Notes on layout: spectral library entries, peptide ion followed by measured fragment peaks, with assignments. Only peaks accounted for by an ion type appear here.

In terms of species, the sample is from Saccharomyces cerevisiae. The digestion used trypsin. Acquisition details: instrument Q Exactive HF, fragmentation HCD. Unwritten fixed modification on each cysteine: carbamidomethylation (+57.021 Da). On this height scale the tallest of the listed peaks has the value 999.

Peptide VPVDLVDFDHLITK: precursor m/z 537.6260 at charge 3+
110.072 / 712 "immonium H"
129.102 / 769 "y1-18"
130.086 / 362 "y1-17"
147.113 / 514 "y1"
169.133 / 992 "a2"
197.129 / 848 "b2"
248.161 / 243 "y2"
296.196 / 999 "b3"
504.613 / 309 "y13^3"
544.298 / 241 "y9^2"
611.394 / 242 "y5"
658.359 / 319 "y11^2"
873.492 / 242 "y7"
988.507 / 589 "y8"
1087.591 / 364 "y9"
Reliability: highly likely